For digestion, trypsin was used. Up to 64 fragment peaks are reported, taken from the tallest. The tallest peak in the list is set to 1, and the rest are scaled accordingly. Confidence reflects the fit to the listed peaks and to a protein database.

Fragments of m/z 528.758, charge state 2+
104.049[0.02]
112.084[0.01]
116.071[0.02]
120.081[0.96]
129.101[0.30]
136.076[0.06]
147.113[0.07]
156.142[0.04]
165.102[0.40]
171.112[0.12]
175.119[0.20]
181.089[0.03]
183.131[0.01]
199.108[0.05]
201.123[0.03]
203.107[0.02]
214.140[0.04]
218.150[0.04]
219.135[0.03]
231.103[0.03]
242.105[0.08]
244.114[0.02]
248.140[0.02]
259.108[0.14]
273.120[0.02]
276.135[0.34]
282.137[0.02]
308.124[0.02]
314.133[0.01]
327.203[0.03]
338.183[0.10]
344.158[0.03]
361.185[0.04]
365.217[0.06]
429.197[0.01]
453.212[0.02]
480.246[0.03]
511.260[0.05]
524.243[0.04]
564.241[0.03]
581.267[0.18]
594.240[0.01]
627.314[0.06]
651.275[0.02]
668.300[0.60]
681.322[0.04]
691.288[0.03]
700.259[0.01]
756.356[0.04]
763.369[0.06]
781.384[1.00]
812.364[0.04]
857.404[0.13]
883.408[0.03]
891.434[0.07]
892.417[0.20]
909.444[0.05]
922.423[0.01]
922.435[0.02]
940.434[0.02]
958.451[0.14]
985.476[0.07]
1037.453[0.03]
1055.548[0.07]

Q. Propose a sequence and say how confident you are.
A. FQLSGYADR
Confidence: 99%

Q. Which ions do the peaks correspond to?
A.
ion	m/z
y7+	781.384
immonium F	120.081
y6+	668.300
b2+	276.135
y8-NH3+	892.417
y1+	175.119
y5+	581.267
b2-NH3+	259.108
y8-H2O+	891.434
y7-H2O+	763.369
immonium Y	136.076
y8+	909.444
y3+	361.185
y4+	524.243
y3-NH3+	344.158
internal LS	201.123
y5-NH3+	564.241
internal SGY	308.124
a2+	248.140
y6-NH3+	651.275
y2-NH3+	273.120

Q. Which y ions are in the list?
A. y1, y3, y4, y5, y6, y7 and y8.

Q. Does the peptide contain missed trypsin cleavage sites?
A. No.

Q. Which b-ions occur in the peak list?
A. b2.

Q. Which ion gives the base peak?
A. m/z 781.384 is identified as y7+, representing the last 7 residues (LSGYADR), charge 1+.